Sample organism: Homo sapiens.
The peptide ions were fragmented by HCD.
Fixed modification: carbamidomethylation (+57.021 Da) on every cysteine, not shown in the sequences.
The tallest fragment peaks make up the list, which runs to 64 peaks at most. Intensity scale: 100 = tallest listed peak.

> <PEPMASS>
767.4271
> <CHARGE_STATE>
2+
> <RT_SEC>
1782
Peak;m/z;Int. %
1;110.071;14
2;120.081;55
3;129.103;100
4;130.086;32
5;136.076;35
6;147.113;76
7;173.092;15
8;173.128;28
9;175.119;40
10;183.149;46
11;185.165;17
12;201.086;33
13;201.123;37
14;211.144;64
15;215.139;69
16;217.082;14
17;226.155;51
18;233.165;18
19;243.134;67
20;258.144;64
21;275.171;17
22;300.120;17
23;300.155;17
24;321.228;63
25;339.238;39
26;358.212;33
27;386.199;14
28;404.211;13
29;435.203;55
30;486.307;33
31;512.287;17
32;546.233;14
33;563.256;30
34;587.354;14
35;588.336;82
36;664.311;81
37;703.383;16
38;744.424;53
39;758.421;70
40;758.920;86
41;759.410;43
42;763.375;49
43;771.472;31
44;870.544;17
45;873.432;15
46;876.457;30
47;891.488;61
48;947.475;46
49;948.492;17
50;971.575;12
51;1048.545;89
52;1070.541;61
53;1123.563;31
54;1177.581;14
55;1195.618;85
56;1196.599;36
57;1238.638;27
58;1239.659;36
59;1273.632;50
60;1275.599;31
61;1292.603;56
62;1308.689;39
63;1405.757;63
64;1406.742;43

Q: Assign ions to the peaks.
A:
m/z 147.113: y1 +K
m/z 275.171: y2 +Q
m/z 435.203: y3 +C
m/z 563.256: y4 +Q
m/z 664.311: y5 +T
m/z 763.375: y6 +V
m/z 876.457: y7 +L
m/z 1048.545: y9 +TA
m/z 1195.618: y10 +F
m/z 1308.689: y11 +L
m/z 1405.757: y12 +P
m/z 703.383: y12++
m/z 226.155: b2 +KP
m/z 339.238: b3 +L
m/z 486.307: b4 +F
m/z 587.354: b5 +T
m/z 771.472: b7 +AL
m/z 870.544: b8 +V
m/z 971.575: b9 +T
m/z 129.103: y1-H2O
m/z 130.086: y1-NH3
m/z 258.144: y2-NH3
m/z 546.233: y4-NH3
m/z 1177.581: y10-H2O
m/z 321.228: b3-H2O
m/z 758.421: precursor-H2O++
m/z 758.920: precursor-NH3++
m/z 173.092: internal-TA
m/z 173.128: internal-VT-CO
m/z 183.149: internal-PL-CO
m/z 201.123: internal-VT
m/z 211.144: internal-PL
m/z 358.212: internal-PLF
m/z 120.081: imm F

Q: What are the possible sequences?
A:
1) KPLFTALVTQCQK (confidence 0.99)

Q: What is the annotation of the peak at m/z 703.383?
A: mz=703.383; ion=y12++; description=the last 12 residues (PLFTALVTQCQK), charge 2+

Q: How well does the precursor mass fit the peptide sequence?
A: By calculation the m/z is 767.4265, which means an error of +0.8 ppm.

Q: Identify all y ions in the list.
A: y1, y2, y3, y4, y5, y6, y7, y9, y10, y11 and y12.

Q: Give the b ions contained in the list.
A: b2, b3, b4, b5, b7, b8 and b9.